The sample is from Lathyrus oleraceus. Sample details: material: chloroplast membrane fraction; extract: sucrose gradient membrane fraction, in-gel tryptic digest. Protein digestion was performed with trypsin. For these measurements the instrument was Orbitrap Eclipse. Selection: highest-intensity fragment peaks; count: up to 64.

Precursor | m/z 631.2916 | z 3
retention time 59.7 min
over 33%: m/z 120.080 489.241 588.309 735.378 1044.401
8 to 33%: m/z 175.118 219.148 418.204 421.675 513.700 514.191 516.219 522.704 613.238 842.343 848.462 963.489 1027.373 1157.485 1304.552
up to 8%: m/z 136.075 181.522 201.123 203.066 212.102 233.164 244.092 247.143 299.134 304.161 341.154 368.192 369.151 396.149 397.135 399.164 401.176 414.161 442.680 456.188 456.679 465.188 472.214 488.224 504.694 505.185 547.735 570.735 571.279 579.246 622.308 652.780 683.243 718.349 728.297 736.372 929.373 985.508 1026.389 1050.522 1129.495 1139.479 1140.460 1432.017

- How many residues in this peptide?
  17 residues long.

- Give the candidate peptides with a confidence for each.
  SGSHFDPNSDLFVANER [very high, 99%]

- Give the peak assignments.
  y(1) at 175.12, y(2) at 304.16, y(3) at 418.20, y(4) at 489.24, y(5) at 588.31, y(6) at 735.38, y(6)²⁺ at 368.19, y(7) at 848.46, y(8) at 963.49, y(9) at 1050.52, b(4) at 369.15, b(5) at 516.22, b(7) at 728.30, b(8) at 842.34, b(8)²⁺ at 421.68, b(9) at 929.37, b(9)²⁺ at 465.19, b(10) at 1044.40, b(10)²⁺ at 522.70, b(11) at 1157.49, b(11)²⁺ at 579.25, b(12) at 1304.55, b(12)²⁺ at 652.78, y(3)-NH3 at 401.18, y(4)-NH3 at 472.21, y(5)-NH3 at 571.28, y(6)-NH3 at 718.35, y(11)-H2O²⁺ at 622.31, b(6)-H2O at 613.24, b(9)-H2O²⁺ at 456.19, b(9)-NH3²⁺ at 456.68, b(10)-H2O at 1026.39, b(10)-NH3 at 1027.37, b(10)-H2O²⁺ at 513.70, b(10)-NH3²⁺ at 514.19, b(11)-H2O at 1139.48, b(11)-NH3 at 1140.46, b(11)-NH3²⁺ at 570.74, a(4) at 341.15, a(5) at 488.22, a(11) at 1129.50, int SD at 203.07, int PN at 212.10, int FV-CO at 219.15, int NE at 244.09, int FV at 247.14, int PNS at 299.13, int DPNS at 414.16, imm(F) at 120.08

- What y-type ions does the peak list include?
  y1, y2, y3, y4, y5, y6, y7, y8 and y9.